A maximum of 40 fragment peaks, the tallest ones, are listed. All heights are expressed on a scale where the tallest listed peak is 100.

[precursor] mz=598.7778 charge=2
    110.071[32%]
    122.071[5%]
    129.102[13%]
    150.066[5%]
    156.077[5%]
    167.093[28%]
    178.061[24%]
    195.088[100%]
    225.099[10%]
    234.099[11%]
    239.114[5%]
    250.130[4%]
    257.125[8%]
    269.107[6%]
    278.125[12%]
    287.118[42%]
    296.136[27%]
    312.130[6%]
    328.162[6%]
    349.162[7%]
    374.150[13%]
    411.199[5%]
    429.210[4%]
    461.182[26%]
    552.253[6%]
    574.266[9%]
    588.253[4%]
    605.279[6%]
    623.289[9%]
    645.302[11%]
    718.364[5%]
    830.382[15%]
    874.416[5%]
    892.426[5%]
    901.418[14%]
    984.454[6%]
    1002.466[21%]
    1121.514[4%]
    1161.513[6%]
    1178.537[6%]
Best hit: GHTAGQAISSHM (prob. 99%)
PTMs: none; Calculated mass: 1195.5404 Da; Matched intensity: 82%; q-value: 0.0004; Residues the ladder does not order: G1-H2, G5-Q6, H11-M12
Peak annotations:
    110.071[32%] (Imm-H)
    122.071[5%] (unknown)
    129.102[13%] (unknown)
    150.066[5%] (unknown)
    156.077[5%] (unknown)
    167.093[28%] (a2)
    178.061[24%] (unknown)
    195.088[100%] (b2)
    225.099[10%] (SH internal)
    234.099[11%] (unknown)
    239.114[5%] (HT internal)
    250.130[4%] (unknown)
    257.125[8%] (AGQ internal)
    269.107[6%] (y2-H2O)
    278.125[12%] (b3-H2O)
    287.118[42%] (y2)
    296.136[27%] (b3)
    312.130[6%] (SSH internal)
    328.162[6%] (AGQA internal)
    349.162[7%] (b4-H2O)
    374.150[13%] (y3)
    411.199[5%] (unknown)
    429.210[4%] (unknown)
    461.182[26%] (y4)
    552.253[6%] (b6)
    574.266[9%] (y5)
    588.253[4%] (unknown)
    605.279[6%] (b7-H2O)
    623.289[9%] (b7)
    645.302[11%] (y6)
    718.364[5%] (b8-H2O)
    830.382[15%] (y8)
    874.416[5%] (unknown)
    892.426[5%] (b10-H2O)
    901.418[14%] (y9)
    984.454[6%] (y10-H2O)
    1002.466[21%] (y10)
    1121.514[4%] (y11-H2O)
    1161.513[6%] (unknown)
    1178.537[6%] (unknown)

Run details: The sample was prepared from Caenorhabditis elegans. Experimental condition: strain: syp-4::ha(ie29); gfp::cosa-1(meIs8); genotype: HA-tagged SYP-4, GFP-tagged COSA-1; material: meiotic nuclei from germline; time: young adult (48 hours after L1); medium: peptone-enriched nematode growth medium with E. coli OP50; treatment: bait: anti-HA antibody (SYP-4::HA); extract: anti-HA immunoprecipitation, in-gel digestion. The digesting enzyme was chymotrypsin.